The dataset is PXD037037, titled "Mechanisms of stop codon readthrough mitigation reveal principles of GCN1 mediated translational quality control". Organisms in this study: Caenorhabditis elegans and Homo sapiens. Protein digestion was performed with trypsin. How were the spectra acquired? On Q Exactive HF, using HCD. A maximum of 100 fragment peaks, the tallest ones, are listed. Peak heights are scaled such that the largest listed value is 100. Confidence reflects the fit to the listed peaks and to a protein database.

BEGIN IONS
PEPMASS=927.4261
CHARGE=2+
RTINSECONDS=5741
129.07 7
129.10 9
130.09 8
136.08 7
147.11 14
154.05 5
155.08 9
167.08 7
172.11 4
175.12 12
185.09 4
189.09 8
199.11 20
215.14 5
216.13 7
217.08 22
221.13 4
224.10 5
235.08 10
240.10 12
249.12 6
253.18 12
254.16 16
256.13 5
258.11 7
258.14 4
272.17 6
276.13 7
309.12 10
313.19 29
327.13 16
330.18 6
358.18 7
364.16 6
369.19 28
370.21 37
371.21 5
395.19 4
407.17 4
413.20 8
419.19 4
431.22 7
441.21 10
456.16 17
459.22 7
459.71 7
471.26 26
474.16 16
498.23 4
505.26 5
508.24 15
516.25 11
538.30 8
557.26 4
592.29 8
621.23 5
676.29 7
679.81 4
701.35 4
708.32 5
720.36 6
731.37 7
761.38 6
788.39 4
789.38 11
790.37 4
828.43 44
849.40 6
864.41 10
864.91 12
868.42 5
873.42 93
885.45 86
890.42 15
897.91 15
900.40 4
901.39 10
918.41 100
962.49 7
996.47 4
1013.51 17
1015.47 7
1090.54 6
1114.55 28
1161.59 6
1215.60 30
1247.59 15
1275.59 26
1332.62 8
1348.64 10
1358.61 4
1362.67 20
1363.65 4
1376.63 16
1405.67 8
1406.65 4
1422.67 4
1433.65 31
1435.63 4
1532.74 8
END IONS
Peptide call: EQSM(ox)FTTQPSYSYLR
Conf.: firm, 99%
Modifications: oxidation on M4 | Elemental formula: C81H120N20O28S | Theoretical neutral mass: 1852.8302 Da | Intensity explained: 31% | Bonds covered: 9 of 14 | From protein: Aminopeptidase-like protein AC3.5 (AC3.5, Q17405) | Position in protein: 323-337 | Neutral mass: 1852.838 Da
Fragment annotation: immonium Y = 136.08, y1 = 175.12, b2-18 = 240.10, b2 = 258.11, b3-18 = 327.13, b4-18 = 474.16, y4 = 538.30, b5-18 = 621.23, b6-64 = 676.29, y6 = 788.39, y13-17(2+) = 790.37, y7-17 = 868.42, y7 = 885.45, precursor-18(2+) = 918.41, y8-17 = 996.47, y8 = 1013.51, y9 = 1114.55, y10 = 1215.60, y11 = 1362.67, y13-64 = 1532.74
Another precursor seems to contribute: SEITFNAQLEQSTEQK [z=2] - y1 = 147.11, b2 = 217.08, y4 = 505.26, y5 = 592.29, y6 = 720.36, y9 = 1090.54, b12 = 1348.64